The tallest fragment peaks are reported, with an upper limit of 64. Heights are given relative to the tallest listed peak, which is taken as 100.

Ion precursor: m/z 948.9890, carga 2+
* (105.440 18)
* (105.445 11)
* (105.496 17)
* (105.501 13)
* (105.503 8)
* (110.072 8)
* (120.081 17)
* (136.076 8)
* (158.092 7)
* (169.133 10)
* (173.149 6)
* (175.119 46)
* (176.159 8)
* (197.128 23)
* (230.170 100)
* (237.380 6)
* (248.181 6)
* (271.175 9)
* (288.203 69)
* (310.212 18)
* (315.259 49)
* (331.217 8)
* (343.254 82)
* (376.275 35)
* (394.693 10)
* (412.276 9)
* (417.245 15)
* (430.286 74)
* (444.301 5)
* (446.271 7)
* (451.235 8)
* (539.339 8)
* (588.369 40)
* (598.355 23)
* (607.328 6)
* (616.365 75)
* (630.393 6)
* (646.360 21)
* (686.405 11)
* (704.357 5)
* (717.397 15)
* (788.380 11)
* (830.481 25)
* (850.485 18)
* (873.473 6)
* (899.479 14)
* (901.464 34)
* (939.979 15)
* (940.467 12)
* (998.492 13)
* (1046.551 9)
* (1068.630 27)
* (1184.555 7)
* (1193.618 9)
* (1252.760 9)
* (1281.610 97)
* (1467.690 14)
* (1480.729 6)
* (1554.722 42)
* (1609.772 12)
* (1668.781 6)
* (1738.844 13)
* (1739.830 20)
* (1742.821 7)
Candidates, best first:
- (tmt)-ISWPGEFFSAEEIR, confident, 99%
Modified residues: a TMT 6/10/11-plex tag on the N-terminus; Error: +0.7 ppm; Share of listed intensity explained: 65%; Cleavages seen: 10 of 13; Order not shown by the fragments: G5-E6, S9-E11
Fragment assignments: 230.170 is tag ion, 1281.610 is y11, 343.254 is b1, 616.365 is b3, 430.286 is b2, 288.203 is y2, 315.259 is a1, 175.119 is y1, 1554.722 is y13, 588.369 is a3, 598.355 is b3-18, 120.081 is F immonium, 939.979 is precursor-18(2+), 417.245 is y3, 899.479 is b6, 1467.690 is y12, 998.492 is y8, 940.467 is precursor-17(2+), 1609.772 is b12, 1046.551 is b7, 271.175 is y2-17, 1193.618 is b8, 412.276 is b2-18, 1184.555 is y10, 158.092 is y1-17, 1480.729 is b11, 704.357 is y6
Further peaks fit a co-eluting peptide: (tmt)-TLSDALPTAIFYK(tmt)/2 at m/z 949.56, with 376.275 is y1, 444.301 is b2, 539.339 is y2, 646.360 is b4, 686.405 is y3, 717.397 is b5, 830.481 is b6, 1068.630 is y7

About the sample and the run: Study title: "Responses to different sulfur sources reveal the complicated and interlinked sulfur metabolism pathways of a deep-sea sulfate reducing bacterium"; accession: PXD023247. The sample derives from Oceanidesulfovibrio marinus. The sample: run type: fraction series; strain: CS1; material: cells. Digestion of the proteins employed trypsin. The instrument was Q Exactive Plus, and the fragmentation method was HCD.